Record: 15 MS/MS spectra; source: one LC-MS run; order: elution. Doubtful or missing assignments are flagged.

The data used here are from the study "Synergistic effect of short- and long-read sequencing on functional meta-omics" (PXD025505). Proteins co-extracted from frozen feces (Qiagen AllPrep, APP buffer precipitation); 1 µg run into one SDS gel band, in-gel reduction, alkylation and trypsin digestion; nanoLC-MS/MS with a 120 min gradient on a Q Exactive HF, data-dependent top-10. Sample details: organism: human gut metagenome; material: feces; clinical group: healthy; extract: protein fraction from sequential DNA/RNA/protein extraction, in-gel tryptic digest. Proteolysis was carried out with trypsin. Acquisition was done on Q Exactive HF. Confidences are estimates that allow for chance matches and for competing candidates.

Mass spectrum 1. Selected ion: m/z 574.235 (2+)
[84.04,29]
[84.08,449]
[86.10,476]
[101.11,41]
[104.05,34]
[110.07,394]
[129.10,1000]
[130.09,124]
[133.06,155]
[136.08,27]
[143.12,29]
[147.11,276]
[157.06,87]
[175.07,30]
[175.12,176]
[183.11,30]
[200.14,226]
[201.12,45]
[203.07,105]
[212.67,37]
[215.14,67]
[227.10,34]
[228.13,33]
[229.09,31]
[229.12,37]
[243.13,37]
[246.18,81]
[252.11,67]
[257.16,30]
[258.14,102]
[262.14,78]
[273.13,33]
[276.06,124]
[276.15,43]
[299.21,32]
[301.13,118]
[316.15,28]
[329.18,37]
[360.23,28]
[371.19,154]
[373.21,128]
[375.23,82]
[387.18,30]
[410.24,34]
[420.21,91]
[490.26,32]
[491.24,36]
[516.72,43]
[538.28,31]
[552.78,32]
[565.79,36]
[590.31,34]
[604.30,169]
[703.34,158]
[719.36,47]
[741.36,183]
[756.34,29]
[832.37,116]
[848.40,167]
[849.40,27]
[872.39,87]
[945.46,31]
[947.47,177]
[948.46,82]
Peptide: DC[Carbamidomethyl]MHNDTVR
Reliability: very high
Competing matches: n/a
Theoretical neutral mass: 1146.4546 Da
Intensity explained: 22%
Annotated peaks: immonium M (104.05); immonium H (110.07); y1 (175.12); y2-NH3 (257.16); b2 (276.06); internal DTV (316.15); y6^2 (371.19); y3 (375.23); y4 (490.26); y8^2 (516.72); y5 (604.30); y6 (741.36); y7 (872.39)

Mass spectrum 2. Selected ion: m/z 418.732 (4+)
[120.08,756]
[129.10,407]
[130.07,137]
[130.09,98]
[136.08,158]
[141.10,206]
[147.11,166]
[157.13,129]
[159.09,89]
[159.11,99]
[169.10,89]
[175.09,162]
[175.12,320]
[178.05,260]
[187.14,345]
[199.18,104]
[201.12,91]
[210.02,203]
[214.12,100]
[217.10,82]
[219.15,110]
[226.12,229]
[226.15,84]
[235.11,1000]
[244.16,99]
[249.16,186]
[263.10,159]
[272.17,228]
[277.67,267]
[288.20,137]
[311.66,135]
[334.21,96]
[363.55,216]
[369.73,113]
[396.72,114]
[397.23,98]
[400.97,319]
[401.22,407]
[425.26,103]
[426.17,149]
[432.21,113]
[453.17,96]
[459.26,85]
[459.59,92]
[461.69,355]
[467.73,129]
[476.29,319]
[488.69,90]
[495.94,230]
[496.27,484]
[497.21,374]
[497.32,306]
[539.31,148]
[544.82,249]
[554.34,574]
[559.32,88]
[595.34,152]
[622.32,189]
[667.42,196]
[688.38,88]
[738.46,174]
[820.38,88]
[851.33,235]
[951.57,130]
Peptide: APQWTHGGVALGPKPR
Reliability: very high
Competing matches: n/a
Theoretical neutral mass: 1670.9005 Da
Intensity explained: 38%
Annotated peaks: a2 (141.10); immonium W (159.09); b2 (169.10); y1 (175.12); internal GGV (214.12); y4^2 (249.16); y2 (272.17); y5^2 (277.67); y6^2 (334.21); y11^3 (363.55); y7^2 (369.73); y12^3 (397.23); y15^4 (400.97); y15^4+i (401.22); b9^2 (467.73); y10^2 (476.29); y4 (497.32); y11^2 (544.82); y5 (554.34); y12^2 (595.34); y6 (667.42); y13^2 (688.38); y7 (738.46); y10 (951.57)

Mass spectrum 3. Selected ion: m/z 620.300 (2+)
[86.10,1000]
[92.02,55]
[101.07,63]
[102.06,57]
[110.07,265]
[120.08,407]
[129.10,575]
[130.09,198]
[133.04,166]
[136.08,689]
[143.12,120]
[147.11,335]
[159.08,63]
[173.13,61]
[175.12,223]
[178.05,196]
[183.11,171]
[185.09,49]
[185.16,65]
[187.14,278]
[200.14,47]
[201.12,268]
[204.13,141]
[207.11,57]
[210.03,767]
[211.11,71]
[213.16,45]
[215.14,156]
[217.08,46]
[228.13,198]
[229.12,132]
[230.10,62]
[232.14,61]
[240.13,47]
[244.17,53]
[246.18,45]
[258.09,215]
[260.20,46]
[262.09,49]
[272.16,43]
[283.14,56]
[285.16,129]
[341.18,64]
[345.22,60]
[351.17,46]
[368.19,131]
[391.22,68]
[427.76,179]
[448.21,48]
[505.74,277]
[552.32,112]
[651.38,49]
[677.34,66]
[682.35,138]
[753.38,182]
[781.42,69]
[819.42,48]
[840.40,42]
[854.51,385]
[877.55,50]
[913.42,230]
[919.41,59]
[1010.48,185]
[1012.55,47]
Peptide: unassigned

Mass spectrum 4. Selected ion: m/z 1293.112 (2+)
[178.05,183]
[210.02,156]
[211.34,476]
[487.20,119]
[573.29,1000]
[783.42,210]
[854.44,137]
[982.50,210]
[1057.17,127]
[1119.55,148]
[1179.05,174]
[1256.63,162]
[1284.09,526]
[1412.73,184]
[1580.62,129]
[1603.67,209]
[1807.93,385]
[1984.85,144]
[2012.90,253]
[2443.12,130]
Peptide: EVEEMC[Carbamidomethyl]PVAQGVHHGAAPIPEEAK
Reliability: high
Competing matches: n/a
Theoretical neutral mass: 2584.2050 Da
Intensity explained: 70%
Annotated peaks: b4 (487.20); y5 (573.29); y7 (783.42); y8 (854.44); y10 (982.50); y22^2 (1179.05); y12 (1256.63); precursor-H2O^2 (1284.09); y14 (1412.73); b14 (1603.67); y18 (1807.93); b19 (2012.90)

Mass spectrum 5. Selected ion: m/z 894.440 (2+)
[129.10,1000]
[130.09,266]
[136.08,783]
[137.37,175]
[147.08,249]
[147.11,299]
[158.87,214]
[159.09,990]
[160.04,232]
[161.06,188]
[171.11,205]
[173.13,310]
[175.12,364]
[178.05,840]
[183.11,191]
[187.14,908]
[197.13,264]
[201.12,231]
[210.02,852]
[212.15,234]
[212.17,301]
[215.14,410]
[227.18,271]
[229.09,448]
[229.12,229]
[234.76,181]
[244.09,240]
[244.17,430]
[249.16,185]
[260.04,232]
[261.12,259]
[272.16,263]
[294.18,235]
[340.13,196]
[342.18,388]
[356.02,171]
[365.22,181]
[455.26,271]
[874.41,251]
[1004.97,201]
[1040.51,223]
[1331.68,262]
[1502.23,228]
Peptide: no peptide assigned

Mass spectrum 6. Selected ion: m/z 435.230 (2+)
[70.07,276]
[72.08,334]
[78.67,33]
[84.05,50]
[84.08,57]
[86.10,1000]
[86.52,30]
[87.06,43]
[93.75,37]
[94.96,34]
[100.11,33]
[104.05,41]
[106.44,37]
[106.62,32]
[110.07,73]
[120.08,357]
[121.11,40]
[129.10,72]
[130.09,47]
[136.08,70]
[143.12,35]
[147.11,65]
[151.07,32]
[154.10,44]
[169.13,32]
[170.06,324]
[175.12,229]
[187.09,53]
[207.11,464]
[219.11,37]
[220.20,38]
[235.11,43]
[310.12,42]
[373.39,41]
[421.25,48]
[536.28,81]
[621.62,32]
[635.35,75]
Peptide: SFVDVFR
Reliability: low
Competing matches: n/a
Annotated peaks: immonium V (72.08); immonium F (120.08); y1 (175.12); a2 (207.11); b2 (235.11); y3 (421.25); y4 (536.28); y5 (635.35)

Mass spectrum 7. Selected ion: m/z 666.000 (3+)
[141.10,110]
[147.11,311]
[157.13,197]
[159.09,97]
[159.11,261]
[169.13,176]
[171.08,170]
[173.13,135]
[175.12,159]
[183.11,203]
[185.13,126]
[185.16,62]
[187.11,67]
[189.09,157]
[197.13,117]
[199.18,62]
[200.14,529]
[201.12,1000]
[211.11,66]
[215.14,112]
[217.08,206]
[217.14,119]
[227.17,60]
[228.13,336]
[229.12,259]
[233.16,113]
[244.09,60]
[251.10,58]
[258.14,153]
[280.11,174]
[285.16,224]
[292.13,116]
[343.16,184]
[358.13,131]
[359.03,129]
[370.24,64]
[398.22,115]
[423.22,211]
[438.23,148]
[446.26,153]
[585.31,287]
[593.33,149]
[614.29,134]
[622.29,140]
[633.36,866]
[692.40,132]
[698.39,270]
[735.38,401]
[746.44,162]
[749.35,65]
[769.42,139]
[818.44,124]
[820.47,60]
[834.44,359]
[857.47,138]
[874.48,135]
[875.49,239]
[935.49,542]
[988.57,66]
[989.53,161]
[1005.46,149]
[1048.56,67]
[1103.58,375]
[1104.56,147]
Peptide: TDLFHPVGDGSTALFYQK
Reliability: high
Competing matches: n/a
Theoretical neutral mass: 1994.9738 Da
Intensity explained: 15%
Annotated peaks: y1 (147.11); a2 (189.09); y3-NH3^2 (211.11); b2 (217.08); y2-NH3 (258.14); y3 (438.23); y4 (585.31); b5 (614.29); y5 (698.39); y6 (769.42)

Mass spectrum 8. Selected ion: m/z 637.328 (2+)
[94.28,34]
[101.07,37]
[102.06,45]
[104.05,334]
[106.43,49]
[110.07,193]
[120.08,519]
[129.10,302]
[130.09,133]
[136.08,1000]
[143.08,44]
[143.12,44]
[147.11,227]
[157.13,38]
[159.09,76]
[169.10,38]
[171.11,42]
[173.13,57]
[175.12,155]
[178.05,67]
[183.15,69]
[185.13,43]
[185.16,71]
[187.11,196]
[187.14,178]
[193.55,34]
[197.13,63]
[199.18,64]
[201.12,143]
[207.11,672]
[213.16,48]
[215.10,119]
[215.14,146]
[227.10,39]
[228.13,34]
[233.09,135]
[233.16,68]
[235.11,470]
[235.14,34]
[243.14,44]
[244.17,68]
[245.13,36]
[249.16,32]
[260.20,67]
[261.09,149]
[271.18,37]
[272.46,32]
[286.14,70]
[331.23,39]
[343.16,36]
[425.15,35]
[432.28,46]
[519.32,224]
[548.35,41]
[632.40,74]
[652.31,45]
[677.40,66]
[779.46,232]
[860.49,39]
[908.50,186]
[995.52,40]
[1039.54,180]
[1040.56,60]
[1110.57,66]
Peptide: YAMEFISTALK
Reliability: very high
Competing matches: n/a
Theoretical neutral mass: 1272.6424 Da
Intensity explained: 67%
Annotated peaks: immonium E (102.06); immonium M (104.05); immonium F (120.08); y1-H2O (129.10); y1-NH3 (130.09); immonium Y (136.08); y1 (147.11); internal AL-CO (157.13); internal IS-CO (173.13); internal AL (185.13); internal IS (201.12); a2 (207.11); internal ME-CO (233.09); b2 (235.11); y2 (260.20); internal ME (261.09); y3 (331.23); y4 (432.28); y5 (519.32); y6 (632.40); y7 (779.46); y8 (908.50); y9 (1039.54); y10 (1110.57)

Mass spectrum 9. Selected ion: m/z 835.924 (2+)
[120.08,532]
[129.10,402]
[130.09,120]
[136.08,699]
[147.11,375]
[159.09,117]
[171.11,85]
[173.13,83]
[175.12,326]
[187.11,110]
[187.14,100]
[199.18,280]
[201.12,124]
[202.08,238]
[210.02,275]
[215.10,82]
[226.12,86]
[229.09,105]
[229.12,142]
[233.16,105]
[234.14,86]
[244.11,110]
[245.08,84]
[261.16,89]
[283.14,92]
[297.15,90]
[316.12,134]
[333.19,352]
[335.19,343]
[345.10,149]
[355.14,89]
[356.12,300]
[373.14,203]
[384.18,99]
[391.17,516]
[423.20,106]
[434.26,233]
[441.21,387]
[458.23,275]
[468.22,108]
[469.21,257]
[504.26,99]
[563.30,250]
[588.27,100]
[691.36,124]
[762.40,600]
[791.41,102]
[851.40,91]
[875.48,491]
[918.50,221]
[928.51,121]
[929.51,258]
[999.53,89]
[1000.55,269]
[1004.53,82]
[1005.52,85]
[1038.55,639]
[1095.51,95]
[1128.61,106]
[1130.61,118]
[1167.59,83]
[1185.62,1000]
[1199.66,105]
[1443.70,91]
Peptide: GGNSGIFYLAQEVTSK
Reliability: very high
Competing matches: n/a
Theoretical neutral mass: 1669.8312 Da
Intensity explained: 58%
Annotated peaks: immonium F (120.08); y1-H2O (129.10); y1-NH3 (130.09); immonium Y (136.08); y1 (147.11); internal GI (171.11); internal VT-CO (173.13); internal VT (201.12); internal NS (202.08); b3 (229.09); internal EV (229.12); internal IF-CO (233.16); y2 (234.14); internal IF (261.16); b4 (316.12); y3 (335.19); b5-NH3 (356.12); b5 (373.14); y4 (434.26); b6-H2O (468.22); b6-NH3 (469.21); y5 (563.30); y6 (691.36); y7 (762.40); y8 (875.48); y9 (1038.55); y10-H2O (1167.59); y10 (1185.62)

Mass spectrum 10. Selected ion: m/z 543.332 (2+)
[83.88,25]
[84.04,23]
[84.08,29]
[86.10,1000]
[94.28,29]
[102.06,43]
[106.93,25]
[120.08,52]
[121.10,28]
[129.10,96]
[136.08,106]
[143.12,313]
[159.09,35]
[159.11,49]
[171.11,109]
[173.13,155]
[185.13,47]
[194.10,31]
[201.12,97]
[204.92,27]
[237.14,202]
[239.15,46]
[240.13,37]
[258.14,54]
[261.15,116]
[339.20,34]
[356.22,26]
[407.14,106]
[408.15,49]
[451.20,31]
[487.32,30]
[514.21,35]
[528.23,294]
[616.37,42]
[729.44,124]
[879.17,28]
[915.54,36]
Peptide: no confident match

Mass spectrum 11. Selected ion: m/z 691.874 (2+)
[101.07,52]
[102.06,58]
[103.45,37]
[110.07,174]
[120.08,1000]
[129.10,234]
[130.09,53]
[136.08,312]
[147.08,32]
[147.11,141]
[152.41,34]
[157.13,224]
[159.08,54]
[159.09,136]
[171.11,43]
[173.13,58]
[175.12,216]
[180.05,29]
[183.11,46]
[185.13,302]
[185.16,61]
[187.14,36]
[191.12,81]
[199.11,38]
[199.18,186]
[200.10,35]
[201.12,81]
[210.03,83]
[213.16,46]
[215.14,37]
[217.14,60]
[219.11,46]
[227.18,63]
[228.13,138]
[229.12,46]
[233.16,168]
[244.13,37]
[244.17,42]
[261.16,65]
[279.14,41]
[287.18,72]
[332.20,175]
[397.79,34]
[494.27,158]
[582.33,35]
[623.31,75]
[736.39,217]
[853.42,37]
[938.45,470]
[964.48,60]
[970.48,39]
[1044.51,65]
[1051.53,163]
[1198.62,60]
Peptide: unknown

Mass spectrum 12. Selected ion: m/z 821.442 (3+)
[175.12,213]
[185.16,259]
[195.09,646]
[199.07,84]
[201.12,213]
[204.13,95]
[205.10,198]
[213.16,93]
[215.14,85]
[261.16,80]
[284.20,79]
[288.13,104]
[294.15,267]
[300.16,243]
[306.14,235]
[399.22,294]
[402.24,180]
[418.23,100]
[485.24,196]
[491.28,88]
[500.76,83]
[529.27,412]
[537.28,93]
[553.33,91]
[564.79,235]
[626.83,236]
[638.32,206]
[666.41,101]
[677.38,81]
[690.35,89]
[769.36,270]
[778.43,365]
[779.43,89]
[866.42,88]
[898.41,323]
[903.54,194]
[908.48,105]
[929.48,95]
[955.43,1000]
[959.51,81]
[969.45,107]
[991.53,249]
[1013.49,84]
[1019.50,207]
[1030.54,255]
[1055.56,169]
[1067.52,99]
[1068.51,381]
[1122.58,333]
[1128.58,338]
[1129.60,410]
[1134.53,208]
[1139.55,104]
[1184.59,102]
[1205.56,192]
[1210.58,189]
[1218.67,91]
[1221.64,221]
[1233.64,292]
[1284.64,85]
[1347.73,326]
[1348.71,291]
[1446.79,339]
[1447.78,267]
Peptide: EVPHGGLPAAAGAIVMNVTSVSSLGK
Reliability: high
Competing matches: n/a
Theoretical neutral mass: 2461.2999 Da
Intensity explained: 25%
Annotated peaks: a2 (201.12); y2 (204.13); y5 (491.28); b11^2 (500.76); b12^2 (529.27); b13^2 (564.79); y7 (677.38); b7 (690.35); y8 (778.43); b10 (929.48); y10 (991.53); y11 (1122.58); b13 (1128.58); b13+i (1129.60); y12 (1221.64)
Probable co-eluting peptide: LGIPTALTNDANAAAIGEMTYGAAR [z=3] - y1 (175.12); b3 (284.20); y5 (537.28); b6 (553.33); y6 (638.32); b7 (666.41); y7 (769.36); y9 (955.43); y10 (1068.51); y11 (1139.55); y12 (1210.58)

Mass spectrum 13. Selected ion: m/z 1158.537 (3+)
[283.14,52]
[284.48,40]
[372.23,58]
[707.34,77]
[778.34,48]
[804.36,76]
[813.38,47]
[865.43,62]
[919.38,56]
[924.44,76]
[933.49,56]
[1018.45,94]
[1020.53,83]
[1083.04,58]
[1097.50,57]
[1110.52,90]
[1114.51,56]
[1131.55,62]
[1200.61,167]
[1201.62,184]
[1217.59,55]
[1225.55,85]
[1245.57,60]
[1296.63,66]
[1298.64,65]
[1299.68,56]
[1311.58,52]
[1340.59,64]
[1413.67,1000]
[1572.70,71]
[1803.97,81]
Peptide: AILWHDETMGADYSVEEIPANLVDEANEWR
Reliability: high
Competing matches: n/a
Theoretical neutral mass: 3472.5881 Da
Intensity explained: 61%
Annotated peaks: internal PAN (283.14); y12^2 (707.34); y6 (804.36); b7 (865.43); y7 (919.38); y8 (1018.45); b9 (1097.50); y9-NH3 (1114.51); y9 (1131.55); b11 (1225.55); y10 (1245.57); y11-H2O (1298.64); b12 (1340.59); y12 (1413.67); b14-H2O (1572.70)

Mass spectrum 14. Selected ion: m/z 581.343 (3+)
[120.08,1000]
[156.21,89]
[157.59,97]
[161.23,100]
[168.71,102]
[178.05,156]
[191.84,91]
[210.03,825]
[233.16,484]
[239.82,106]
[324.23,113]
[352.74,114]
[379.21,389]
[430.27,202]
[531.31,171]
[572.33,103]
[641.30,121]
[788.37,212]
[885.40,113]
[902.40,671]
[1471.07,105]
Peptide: no confident match

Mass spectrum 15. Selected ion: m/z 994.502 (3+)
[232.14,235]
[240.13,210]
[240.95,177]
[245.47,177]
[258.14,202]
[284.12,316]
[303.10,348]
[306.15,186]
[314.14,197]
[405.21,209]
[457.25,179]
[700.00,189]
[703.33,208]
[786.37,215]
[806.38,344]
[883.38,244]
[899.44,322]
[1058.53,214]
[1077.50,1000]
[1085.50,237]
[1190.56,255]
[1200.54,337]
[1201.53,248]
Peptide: none found